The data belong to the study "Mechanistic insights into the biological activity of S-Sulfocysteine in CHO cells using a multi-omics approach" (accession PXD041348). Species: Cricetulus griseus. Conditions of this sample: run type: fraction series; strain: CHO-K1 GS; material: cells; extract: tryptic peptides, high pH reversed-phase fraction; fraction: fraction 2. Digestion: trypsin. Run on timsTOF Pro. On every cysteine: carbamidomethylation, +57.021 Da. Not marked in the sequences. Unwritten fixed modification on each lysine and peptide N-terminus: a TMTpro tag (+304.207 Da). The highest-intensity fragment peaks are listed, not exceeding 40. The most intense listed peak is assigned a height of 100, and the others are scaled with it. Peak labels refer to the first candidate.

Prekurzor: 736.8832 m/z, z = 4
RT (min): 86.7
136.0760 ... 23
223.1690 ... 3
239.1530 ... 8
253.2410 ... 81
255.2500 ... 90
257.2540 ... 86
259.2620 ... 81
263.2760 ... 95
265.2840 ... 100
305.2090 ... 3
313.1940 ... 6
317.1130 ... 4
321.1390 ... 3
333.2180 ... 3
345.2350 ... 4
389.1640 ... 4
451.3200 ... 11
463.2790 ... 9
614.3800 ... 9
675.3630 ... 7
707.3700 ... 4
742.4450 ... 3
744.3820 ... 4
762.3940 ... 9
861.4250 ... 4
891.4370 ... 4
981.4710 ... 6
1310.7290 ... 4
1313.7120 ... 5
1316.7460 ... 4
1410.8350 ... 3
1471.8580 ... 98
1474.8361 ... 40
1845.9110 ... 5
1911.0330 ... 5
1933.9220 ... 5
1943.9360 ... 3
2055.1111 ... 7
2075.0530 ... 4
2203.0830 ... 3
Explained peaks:
136.0760 immonium Y
451.3200 y(1)
463.2790 b(2)
614.3800 y(2)
675.3630 b(4)
742.4450 y(3)
744.3820 b(5)-H2O
762.3940 b(5)
891.4370 b(6)
981.4710 b(17)^2
1943.9360 b(17)-H2O
2203.0830 b(19)
Best candidate: SAPDSESGSSSERPPVSLQQYK
P(correct): 90%
Mods: only the fixed ones
Chemical formula: C113[13C]14H204N30[15N]4O45
Theoretical neutral mass: 2943.5071 Da
Mass error: -1.2 ppm
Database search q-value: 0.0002
Protein match: tRNA (32-2'-O)-methyltransferase regulator THADA (Thada, A0A9J7G4P3)
Residues: 730-751
Residues the ladder does not order: S1-A2, P3-D4, S7-S17, L18-Q19